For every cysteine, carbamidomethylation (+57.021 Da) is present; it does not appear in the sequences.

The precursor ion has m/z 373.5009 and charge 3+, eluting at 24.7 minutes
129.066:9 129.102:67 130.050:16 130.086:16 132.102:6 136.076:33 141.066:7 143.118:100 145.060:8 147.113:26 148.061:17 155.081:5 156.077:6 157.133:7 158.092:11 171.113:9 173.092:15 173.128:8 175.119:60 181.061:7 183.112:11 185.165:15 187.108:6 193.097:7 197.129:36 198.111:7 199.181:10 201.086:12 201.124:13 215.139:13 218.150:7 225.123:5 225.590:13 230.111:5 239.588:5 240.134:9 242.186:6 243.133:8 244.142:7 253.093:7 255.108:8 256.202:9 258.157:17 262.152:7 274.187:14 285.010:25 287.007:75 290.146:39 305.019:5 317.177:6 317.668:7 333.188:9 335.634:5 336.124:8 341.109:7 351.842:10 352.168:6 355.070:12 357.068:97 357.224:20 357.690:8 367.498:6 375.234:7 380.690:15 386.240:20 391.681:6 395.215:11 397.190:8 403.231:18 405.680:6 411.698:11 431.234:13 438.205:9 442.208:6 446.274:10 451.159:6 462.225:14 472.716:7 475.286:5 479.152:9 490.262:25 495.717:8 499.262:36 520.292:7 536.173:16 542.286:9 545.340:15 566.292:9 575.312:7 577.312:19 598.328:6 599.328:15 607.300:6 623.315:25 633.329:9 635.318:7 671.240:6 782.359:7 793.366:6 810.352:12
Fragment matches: {"y1 +R": 175.119, "y2 +S[+27.9949]": 290.146, "y3 +I": 403.231, "y4 +Y": 566.292, "y5 +G": 623.315, "y6^2+ +H": 380.690, "y7^2+ +D": 438.205, "y8^2+ +D": 495.717, "y1-NH3": 158.092, "b3-H2O": 341.109, "b4-NH3": 479.152, "b4-H2O^2+": 239.588, "b5-NH3": 536.173, "precursor-H2O^3+": 367.498, "imm. Y": 136.076}
Match: QDDHGYIS[+27.9949]R
ID confidence: 90%
Chemical formula: C46H67N15O18
Calculated mass: 1117.4789 Da
Error: +1.8 ppm
Cleavages seen: 8 of 8
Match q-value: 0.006
Organism: Homo sapiens
Observed mass: 1117.481 Da

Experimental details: This one is from Homo sapiens. Experimental condition: material: lens fiber cells; extract: urea-insoluble fraction; lens region: outer nucleus. The sample was digested using trypsin. Fragmentation: HCD; instrument: Q Exactive.